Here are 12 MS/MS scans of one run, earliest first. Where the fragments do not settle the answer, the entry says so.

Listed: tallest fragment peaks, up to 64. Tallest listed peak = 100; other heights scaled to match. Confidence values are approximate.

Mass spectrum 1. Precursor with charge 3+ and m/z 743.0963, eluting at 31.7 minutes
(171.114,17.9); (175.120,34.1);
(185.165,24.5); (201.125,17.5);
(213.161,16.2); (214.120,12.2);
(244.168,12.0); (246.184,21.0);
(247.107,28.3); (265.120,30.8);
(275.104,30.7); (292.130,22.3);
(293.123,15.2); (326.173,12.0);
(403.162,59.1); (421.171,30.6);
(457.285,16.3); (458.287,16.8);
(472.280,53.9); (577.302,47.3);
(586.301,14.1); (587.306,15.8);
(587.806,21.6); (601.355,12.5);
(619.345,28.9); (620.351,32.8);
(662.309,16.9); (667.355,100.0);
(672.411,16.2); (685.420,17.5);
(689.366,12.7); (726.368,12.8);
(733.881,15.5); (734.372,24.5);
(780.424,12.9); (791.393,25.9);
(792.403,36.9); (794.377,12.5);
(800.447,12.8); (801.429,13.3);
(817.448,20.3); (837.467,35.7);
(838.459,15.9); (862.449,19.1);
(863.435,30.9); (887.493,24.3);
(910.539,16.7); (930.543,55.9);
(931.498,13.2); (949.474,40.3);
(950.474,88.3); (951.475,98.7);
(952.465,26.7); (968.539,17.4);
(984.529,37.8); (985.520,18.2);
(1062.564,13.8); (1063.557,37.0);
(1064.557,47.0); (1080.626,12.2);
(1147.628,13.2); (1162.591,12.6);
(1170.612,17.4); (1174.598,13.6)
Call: VISTAK(+14.02)APGAIGPYSQAVLVDR - very low, 35%
What each peak is: {"175.120": "y1", "601.355": "y5", "672.411": "y6", "800.447": "y7", "887.493": "y8", "1147.628": "y10", "213.161": "b2", "472.280": "b5", "685.420": "b7", "910.539": "b10", "1080.626": "b12", "185.165": "a2"}

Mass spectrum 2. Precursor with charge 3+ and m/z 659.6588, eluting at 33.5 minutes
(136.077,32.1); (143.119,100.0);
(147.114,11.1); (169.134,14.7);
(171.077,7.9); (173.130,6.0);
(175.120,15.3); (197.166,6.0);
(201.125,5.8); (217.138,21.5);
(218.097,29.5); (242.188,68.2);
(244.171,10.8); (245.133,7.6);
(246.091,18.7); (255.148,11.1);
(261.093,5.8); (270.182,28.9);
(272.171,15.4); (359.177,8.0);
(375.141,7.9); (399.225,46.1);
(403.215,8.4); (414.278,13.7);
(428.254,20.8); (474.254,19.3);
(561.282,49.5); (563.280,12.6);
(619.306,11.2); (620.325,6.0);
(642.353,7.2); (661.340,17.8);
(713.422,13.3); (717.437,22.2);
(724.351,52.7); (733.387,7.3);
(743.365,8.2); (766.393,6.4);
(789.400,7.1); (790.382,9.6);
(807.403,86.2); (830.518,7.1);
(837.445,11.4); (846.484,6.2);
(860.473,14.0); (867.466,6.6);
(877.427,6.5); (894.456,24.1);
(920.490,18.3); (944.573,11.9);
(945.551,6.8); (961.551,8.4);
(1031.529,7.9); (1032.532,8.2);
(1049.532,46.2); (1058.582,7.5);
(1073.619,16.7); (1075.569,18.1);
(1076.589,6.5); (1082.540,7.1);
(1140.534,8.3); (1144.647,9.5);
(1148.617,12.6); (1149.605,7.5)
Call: YK(+14.02)TPDFESTGLYSAMPR - moderate, 70% or YKTPD(+14.02)FESTGLYSAMPR - very low, 15%
Too few site-determining ions to place the modification firmly.
What each peak is, taking the likeliest candidate: {"175.120": "y1", "272.171": "y2", "403.215": "y3", "474.254": "y4", "561.282": "y5", "724.351": "y6", "837.445": "y7", "894.456": "y8", "1082.540": "y10", "619.306": "b5", "766.393": "b6", "1140.534": "b10", "255.148": "y2-NH3", "877.427": "y8-NH3", "743.365": "b13-H2O++", "136.077": "immonium Y"}

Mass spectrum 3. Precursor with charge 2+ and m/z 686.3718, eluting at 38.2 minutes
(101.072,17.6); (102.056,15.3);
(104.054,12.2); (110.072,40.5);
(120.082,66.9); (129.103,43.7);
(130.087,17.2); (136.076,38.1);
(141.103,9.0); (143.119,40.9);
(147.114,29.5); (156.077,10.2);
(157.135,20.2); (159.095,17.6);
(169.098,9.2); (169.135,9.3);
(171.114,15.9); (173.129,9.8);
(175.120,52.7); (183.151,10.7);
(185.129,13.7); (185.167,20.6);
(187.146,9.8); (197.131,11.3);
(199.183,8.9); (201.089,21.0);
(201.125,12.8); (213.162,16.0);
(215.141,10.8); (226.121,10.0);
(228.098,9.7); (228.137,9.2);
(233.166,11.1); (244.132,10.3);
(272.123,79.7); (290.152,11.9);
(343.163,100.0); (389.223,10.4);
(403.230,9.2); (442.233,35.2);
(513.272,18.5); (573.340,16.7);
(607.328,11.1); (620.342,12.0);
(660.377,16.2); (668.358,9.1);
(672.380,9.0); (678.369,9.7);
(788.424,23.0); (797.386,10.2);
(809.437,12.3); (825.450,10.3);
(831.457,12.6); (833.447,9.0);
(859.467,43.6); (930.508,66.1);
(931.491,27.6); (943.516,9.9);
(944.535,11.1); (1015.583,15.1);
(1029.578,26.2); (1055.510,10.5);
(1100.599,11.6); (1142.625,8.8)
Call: (+27.99)-TAAAVAAQSGILDR - high, 90%
Calculated monoisotopic mass: 1370.7154 Da
Explained intensity: 48%
What each peak is: {"175.120": "y1", "290.152": "y2", "403.230": "y3", "573.340": "y5", "660.377": "y6", "788.424": "y7", "859.467": "y8", "930.508": "y9", "1029.578": "y10", "1100.599": "y11", "201.089": "b2", "272.123": "b3", "343.163": "b4", "442.233": "b5", "513.272": "b6", "102.056": "a1", "244.132": "a3", "143.119": "int(AV-CO)", "171.114": "int(AV)", "101.072": "immonium Q"}

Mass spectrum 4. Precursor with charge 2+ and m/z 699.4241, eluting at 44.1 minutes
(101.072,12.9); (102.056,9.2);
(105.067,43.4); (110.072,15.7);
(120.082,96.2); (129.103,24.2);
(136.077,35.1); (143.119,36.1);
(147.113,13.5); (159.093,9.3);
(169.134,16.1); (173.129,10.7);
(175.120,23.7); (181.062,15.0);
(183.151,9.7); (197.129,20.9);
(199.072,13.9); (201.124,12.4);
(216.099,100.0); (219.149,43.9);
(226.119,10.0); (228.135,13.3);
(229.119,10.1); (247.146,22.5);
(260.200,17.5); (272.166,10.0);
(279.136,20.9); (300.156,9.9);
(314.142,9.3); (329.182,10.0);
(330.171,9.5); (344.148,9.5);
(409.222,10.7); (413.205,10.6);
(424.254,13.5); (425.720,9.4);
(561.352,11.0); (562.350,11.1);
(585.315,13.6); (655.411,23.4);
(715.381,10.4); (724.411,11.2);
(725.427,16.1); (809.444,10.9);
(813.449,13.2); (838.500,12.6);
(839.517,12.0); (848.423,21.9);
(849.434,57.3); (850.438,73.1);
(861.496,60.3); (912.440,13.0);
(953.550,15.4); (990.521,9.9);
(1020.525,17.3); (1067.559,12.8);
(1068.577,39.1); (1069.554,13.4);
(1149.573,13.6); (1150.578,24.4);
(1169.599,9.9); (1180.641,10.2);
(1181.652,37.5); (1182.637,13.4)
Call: PVLNLPGPGPALPR - low, 50%
What each peak is: {"175.120": "y1", "272.166": "y2", "861.496": "y9", "197.129": "b2", "424.254": "b4", "169.134": "a2"}

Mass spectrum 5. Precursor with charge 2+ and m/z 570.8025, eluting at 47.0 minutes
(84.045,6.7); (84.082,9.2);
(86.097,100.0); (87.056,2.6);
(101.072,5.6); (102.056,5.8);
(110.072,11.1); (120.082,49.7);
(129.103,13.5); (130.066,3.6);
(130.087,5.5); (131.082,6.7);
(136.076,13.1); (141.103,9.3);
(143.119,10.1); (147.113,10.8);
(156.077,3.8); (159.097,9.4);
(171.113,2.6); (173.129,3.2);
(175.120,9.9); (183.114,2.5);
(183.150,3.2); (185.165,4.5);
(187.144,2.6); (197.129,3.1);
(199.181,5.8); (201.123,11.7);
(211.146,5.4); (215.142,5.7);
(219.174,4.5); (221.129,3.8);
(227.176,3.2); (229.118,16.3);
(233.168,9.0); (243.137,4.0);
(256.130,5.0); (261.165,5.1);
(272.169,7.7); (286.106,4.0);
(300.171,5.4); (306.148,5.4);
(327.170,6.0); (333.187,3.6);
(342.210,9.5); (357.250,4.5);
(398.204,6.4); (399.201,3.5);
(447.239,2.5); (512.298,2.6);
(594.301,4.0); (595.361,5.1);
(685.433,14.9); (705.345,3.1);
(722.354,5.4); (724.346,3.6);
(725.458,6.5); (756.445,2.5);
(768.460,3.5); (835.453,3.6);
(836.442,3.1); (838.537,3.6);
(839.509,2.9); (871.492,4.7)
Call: SAFLQFNWK - moderate, 80%
What each peak is: {"147.113": "y1", "333.187": "y2", "447.239": "y3", "594.301": "y4", "722.354": "y5", "835.453": "y6", "306.148": "b3", "129.103": "y1-H2O", "130.087": "y1-NH3", "705.345": "y5-NH3", "131.082": "a2", "84.045": "immonium Q-NH3", "84.082": "immonium K-NH3", "86.097": "immonium L/I", "87.056": "immonium N", "101.072": "immonium Q", "120.082": "immonium F"}

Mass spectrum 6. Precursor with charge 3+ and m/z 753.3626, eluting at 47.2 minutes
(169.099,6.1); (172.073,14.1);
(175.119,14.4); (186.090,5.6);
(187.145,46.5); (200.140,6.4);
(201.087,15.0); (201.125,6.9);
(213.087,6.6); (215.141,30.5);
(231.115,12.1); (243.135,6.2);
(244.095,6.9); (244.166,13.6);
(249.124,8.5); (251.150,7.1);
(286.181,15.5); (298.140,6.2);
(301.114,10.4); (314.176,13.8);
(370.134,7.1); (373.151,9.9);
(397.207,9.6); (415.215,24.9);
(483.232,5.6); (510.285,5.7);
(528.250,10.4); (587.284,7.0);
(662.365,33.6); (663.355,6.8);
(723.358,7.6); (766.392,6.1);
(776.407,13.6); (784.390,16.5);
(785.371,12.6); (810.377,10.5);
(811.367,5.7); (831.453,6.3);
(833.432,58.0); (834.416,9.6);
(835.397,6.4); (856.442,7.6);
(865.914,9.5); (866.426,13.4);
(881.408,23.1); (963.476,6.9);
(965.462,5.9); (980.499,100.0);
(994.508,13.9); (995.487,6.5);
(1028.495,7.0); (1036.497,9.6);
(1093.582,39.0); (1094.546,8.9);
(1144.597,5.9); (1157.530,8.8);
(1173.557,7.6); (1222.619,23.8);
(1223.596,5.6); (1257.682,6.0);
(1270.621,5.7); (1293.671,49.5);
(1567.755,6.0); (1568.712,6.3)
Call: (+57.02)-GGENIYPAELEDFFHTHPK - very low, 30%
What each peak is: {"244.166": "y2", "766.392": "y6", "1028.495": "y8", "1157.530": "y9", "1270.621": "y10", "1567.755": "y13", "784.390": "y13++", "865.914": "y14++", "172.073": "b2", "301.114": "b3"}

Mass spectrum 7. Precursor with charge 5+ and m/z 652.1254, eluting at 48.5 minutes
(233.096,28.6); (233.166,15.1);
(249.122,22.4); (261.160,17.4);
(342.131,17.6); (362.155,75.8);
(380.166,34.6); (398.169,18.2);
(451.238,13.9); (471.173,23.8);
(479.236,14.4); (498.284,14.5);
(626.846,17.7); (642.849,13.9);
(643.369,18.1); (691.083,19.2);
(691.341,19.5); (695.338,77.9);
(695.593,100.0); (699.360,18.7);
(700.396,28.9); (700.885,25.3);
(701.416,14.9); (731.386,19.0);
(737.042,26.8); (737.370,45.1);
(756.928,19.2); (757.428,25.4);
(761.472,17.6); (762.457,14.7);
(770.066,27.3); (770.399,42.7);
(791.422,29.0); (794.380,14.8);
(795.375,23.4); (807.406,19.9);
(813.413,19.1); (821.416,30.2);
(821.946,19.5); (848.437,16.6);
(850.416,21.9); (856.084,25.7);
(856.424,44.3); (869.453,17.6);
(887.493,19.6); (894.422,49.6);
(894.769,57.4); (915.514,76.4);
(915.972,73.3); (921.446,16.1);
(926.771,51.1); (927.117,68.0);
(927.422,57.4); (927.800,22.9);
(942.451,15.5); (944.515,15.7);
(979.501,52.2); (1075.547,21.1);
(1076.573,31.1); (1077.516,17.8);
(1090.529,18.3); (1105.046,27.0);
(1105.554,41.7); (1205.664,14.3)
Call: MTFVPDEEVGGHQGMELFVQRPEFHALR - high, 90%
Calculated monoisotopic mass: 3255.5594 Da
Explained intensity: 40%
What each peak is: {"643.369": "y5", "869.453": "y7", "626.846": "y10++", "700.396": "y11++", "756.928": "y12++", "979.501": "y16++", "1105.046": "y19++", "737.042": "y19+++", "770.066": "y20+++", "856.084": "y22+++", "894.422": "y23+++", "926.771": "y24+++", "233.096": "b2", "380.166": "b3", "479.236": "b4", "362.155": "b3-H2O", "451.238": "a4", "342.131": "int(PDE)", "471.173": "int(PDEE)", "737.370": "y19+++ isotope", "757.428": "y12++ isotope", "770.399": "y20+++ isotope", "856.424": "y22+++ isotope", "1105.554": "y19++ isotope"}

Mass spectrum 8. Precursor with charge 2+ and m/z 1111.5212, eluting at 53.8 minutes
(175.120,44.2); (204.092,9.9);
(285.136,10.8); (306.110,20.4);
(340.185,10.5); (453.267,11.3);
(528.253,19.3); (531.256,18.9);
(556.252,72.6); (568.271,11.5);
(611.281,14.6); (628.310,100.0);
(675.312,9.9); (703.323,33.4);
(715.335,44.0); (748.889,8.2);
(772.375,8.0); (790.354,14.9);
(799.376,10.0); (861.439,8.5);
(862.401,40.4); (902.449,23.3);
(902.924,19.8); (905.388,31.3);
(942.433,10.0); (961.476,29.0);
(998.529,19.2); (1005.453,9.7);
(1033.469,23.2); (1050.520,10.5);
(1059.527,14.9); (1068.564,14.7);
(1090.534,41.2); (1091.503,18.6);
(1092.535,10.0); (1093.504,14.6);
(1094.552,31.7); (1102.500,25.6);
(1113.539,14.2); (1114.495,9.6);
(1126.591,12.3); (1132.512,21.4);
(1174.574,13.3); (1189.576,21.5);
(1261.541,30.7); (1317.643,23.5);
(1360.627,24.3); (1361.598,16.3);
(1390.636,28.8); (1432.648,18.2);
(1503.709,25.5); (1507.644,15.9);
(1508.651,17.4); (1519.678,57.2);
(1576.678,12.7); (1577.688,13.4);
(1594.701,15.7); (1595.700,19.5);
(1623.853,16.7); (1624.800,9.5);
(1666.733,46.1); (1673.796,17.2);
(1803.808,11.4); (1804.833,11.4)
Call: (+27.99)-YGGLHFSDQVEVFSPPGSDR - high, 85%
Calculated monoisotopic mass: 2221.0076 Da
Explained intensity: 59%
What each peak is: {"175.120": "y1", "531.256": "y5", "628.310": "y6", "715.335": "y7", "862.401": "y8", "961.476": "y9", "1090.534": "y10", "1189.576": "y11", "1317.643": "y12", "1432.648": "y13", "1519.678": "y14", "1803.808": "y16", "306.110": "b3", "556.252": "b5", "703.323": "b6", "790.354": "b7", "905.388": "b8", "1132.512": "b10", "1261.541": "b11", "1360.627": "b12", "1594.701": "b14", "611.281": "y6-NH3", "1114.495": "b10-H2O", "1576.678": "b14-H2O", "1577.688": "b14-NH3", "1102.500": "p-H2O++", "285.136": "int(HF)", "1595.700": "b14 isotope"}

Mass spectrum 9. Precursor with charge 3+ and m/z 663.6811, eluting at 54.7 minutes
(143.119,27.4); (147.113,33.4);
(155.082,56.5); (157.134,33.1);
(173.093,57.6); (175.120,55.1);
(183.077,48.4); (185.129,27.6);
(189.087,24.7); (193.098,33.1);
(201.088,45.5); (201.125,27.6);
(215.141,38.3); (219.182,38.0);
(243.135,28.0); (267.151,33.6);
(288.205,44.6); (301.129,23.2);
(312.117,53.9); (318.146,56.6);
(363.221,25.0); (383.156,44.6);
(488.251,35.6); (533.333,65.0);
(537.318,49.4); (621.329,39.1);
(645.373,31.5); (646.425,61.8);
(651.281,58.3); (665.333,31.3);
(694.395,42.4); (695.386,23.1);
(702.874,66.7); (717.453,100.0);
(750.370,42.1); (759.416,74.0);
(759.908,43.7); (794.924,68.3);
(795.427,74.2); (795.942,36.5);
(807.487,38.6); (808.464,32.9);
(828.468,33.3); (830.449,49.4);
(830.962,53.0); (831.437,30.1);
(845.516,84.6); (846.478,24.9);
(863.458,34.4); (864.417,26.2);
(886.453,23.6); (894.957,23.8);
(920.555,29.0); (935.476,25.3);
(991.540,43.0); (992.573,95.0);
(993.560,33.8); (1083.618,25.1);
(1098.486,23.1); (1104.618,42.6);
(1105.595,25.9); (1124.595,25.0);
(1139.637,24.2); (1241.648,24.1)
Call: EAEAAIYHLQLFE(+57.02)ELR - low, 40% or EAEAAIYHLQLFEE(+57.02)LR - very low, 35%
Too few site-determining ions to place the modification firmly.
What each peak is, taking the likeliest candidate: {"175.120": "y1", "288.205": "y2", "750.370": "y5", "863.458": "y6", "991.540": "y7", "1104.618": "y8", "1241.648": "y9", "621.329": "y9++", "702.874": "y10++", "759.416": "y11++", "794.924": "y12++", "830.449": "y13++", "894.957": "y14++", "201.088": "b2", "886.453": "y14-NH3++", "183.077": "b2-H2O", "312.117": "b3-H2O", "383.156": "b4-H2O", "173.093": "a2", "795.427": "y12++ isotope"}

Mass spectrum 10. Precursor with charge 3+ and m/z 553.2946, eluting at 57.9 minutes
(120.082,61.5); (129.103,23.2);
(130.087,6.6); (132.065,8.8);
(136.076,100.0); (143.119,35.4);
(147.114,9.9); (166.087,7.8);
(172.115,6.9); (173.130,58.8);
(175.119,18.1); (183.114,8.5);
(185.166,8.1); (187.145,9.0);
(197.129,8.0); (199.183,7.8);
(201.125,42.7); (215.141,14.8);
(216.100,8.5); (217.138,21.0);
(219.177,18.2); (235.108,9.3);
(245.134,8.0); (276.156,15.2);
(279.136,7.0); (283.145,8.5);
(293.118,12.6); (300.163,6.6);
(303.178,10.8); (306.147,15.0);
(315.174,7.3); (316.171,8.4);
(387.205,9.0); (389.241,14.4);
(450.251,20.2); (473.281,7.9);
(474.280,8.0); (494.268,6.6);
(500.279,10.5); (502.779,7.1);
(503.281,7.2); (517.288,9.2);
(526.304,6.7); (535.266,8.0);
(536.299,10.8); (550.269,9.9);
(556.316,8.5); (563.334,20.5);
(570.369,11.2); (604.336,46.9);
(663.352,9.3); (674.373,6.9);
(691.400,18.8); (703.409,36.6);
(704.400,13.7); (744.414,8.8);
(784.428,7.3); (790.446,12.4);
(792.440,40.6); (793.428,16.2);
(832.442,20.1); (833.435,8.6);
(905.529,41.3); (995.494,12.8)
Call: MLAAYLYEVSQLK(+14.02)D - moderate, 70% or MLAAYLYEVSQLKD(+14.02) - very low, 20%
Too few site-determining ions to place the modification firmly.
What each peak is, taking the likeliest candidate: {"276.156": "y2", "389.241": "y3", "517.288": "y4", "604.336": "y5", "703.409": "y6", "832.442": "y7", "995.494": "y8", "245.134": "b2", "316.171": "b3", "387.205": "b4", "550.269": "b5", "663.352": "b6", "500.279": "y4-NH3", "217.138": "a2", "306.147": "int(AAY)", "136.076": "immonium Y"}

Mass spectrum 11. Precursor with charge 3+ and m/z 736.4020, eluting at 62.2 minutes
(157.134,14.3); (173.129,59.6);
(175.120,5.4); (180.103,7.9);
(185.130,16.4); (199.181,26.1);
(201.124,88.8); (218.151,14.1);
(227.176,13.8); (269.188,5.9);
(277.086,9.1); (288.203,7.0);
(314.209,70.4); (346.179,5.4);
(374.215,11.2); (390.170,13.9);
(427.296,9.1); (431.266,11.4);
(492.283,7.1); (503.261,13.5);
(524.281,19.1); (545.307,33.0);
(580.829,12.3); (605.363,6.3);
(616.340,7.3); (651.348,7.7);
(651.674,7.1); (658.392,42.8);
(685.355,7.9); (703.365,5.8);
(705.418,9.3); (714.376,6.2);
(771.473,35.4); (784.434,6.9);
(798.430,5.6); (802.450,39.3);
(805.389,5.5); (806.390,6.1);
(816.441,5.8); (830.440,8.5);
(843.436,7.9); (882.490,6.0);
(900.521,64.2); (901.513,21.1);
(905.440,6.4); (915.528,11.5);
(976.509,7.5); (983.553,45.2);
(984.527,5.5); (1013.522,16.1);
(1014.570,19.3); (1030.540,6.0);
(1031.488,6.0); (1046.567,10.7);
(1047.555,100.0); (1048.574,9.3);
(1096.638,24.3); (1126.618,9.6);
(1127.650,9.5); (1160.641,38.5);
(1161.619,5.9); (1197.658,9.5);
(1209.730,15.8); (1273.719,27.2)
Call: ALAPTWEQLALGLEHSE(+14.02)TVK - very low, 25% or ALAPTWEQLALGLEHSETVK(+14.02) - very low, 5%
Too few site-determining ions to place the modification firmly.
What each peak is, taking the likeliest candidate: {"714.376": "y6", "843.436": "y7", "1013.522": "y9", "1126.618": "y10", "1197.658": "y11", "784.434": "y14++", "976.509": "y17++", "651.348": "y17+++", "185.130": "b2", "157.134": "a2"}

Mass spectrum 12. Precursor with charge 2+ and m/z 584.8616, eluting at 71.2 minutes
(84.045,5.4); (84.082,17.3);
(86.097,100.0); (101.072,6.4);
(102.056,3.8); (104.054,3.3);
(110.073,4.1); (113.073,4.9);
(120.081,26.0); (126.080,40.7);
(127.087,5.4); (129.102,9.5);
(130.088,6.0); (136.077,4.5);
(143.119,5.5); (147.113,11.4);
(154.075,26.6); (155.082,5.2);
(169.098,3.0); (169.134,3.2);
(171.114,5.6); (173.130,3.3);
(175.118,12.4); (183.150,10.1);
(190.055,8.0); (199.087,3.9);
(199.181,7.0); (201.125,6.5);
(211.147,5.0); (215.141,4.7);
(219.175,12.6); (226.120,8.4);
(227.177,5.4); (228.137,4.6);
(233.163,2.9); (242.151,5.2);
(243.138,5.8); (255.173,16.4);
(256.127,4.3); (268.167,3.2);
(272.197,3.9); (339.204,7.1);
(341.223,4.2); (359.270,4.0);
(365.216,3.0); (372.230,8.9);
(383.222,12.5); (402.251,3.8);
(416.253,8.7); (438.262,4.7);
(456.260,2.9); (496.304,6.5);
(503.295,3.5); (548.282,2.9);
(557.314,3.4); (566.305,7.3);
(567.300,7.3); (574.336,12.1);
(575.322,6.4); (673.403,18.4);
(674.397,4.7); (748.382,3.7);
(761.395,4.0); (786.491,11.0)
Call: (+27.99)-ILQLVATGAVR - high, 85%
Calculated monoisotopic mass: 1167.6976 Da
Explained intensity: 39%
What each peak is: {"175.118": "y1", "402.251": "y4", "503.295": "y5", "574.336": "y6", "673.403": "y7", "786.491": "y8", "255.173": "b2", "383.222": "b3", "496.304": "b4", "557.314": "y6-NH3", "365.216": "b3-H2O", "227.177": "a2", "228.137": "int(GAV)", "84.045": "immonium Q-NH3", "86.097": "immonium L/I", "101.072": "immonium Q"}

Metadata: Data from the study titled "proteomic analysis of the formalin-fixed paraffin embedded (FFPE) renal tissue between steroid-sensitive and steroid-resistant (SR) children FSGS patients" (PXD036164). The sample originates from Homo sapiens. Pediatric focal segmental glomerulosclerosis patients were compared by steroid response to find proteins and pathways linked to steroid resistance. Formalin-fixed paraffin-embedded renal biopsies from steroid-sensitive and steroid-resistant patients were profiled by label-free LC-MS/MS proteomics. Conditions of this sample: material: kidney biopsy, formalin-fixed paraffin-embedded; clinical group: focal segmental glomerulosclerosis (children). The protein sample was treated with trypsin for digestion. Precursors were fragmented using HCD; instrument: Q Exactive HF.